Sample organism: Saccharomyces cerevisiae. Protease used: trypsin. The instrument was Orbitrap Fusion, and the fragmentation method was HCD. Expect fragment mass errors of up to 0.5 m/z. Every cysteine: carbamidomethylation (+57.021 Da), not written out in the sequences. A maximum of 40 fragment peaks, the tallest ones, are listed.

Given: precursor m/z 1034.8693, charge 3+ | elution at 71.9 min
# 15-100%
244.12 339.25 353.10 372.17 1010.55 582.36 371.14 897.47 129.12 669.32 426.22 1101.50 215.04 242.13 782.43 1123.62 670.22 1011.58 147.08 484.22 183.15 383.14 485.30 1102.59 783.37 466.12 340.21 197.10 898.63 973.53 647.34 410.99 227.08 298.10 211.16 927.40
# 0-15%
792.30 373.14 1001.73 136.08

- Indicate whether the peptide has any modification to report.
  Nope.

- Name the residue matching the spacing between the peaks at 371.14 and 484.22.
  Spacing 113.08 -> leucine or isoleucine (L/I), residue mass 113.08.

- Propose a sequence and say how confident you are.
  ELQLYANLRPCNFASDSLLDLSPIKPQ (confidence 99%)

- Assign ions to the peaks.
  244.12: y2, 353.10: b3-H2O, 372.17: y3, 1010.55: y9, 582.36: y5, 371.14: b3, 897.47: y8, 669.32: y6, 1101.50: b9, 215.04: a2, 782.43: y7, 1123.62: y10, 670.22: y6 M+1, 1011.58: y9 M+1, 147.08: y1, 484.22: b4, 485.30: y4, 1102.59: b9 M+1, 898.63: y8 M+1, 647.34: b5, 227.08: y2-NH3, 927.40: b8-H2O, 373.14: y3 M+1, 1001.73: y18++, 136.08: Imm-Y

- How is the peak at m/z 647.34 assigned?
  Identity of m/z 647.34: b5 - the first 5 residues (ELQLY), charge 1+.